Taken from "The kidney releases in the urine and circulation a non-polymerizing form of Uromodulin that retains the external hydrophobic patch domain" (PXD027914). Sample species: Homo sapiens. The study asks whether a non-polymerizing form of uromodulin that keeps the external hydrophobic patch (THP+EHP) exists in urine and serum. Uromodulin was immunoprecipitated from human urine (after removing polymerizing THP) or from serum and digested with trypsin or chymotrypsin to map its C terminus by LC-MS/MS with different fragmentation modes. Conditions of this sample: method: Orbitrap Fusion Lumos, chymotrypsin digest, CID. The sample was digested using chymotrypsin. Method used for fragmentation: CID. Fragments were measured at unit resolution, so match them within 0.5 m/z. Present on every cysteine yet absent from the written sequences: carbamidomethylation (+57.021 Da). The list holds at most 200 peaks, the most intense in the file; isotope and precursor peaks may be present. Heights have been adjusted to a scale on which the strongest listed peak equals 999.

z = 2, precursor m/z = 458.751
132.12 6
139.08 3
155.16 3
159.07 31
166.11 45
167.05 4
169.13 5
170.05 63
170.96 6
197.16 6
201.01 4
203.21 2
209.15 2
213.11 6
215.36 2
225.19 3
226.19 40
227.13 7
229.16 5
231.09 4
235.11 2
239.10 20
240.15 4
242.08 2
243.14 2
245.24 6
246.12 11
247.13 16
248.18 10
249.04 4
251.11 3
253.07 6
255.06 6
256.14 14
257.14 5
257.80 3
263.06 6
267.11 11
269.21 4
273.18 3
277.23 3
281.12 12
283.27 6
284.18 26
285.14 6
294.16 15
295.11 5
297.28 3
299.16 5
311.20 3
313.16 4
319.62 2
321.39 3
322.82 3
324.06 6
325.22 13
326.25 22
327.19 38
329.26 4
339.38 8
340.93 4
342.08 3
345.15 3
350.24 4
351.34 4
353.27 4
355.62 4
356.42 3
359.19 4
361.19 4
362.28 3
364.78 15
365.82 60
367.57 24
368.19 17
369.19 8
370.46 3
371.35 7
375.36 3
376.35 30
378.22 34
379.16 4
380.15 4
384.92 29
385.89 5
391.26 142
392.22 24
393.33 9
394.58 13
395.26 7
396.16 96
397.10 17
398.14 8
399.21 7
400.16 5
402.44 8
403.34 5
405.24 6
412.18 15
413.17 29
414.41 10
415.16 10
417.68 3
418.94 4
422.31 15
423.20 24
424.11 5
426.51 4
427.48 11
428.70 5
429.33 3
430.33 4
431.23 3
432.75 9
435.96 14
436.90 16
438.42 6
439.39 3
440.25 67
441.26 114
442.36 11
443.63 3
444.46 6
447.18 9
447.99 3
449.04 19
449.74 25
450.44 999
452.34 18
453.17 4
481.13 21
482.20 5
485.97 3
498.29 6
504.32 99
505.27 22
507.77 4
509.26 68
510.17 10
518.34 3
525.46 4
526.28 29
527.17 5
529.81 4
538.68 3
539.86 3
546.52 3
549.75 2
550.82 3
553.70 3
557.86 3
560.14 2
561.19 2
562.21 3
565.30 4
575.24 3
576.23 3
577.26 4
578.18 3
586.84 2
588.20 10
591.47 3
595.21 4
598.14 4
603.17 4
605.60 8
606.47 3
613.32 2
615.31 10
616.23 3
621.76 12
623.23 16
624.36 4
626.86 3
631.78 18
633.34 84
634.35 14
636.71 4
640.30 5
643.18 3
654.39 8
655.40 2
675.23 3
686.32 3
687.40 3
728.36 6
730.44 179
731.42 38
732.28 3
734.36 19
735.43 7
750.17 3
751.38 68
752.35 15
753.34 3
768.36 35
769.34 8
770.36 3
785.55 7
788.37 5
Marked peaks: y1 at 166.11 | b2 at 284.18 | y6^2 at 365.82 | y3 at 391.26 | y3+i at 392.22 | b3-NH3 at 396.16 | b3-NH3+i at 397.10 | b3 at 413.17 | p-H2O^2 at 449.74 | y4 at 504.32 | y4+i at 505.27 | b4 at 526.28 | b4+i at 527.17 | y5 at 633.34 | y5+i at 634.35 | y6 at 730.44 | y6+i at 731.42 | b6 at 751.38 | b6+i at 752.35
Peptide: WPELPKF - 99%
Modified residues: none
Elemental formula: C47H65N9O10
Monoisotopic mass: 915.4854 Da
Share of listed intensity explained: 28%
Cleavages seen: 5 of 6
From protein: Retinoid-inducible serine carboxypeptidase (SCPEP1, Q9HB40)
Residues: 388-394
Protein's organism: Homo sapiens
Observed mass: 915.487 Da
Termini: one end was not made by the enzyme
Order not fixed by the main ion series: P5-K6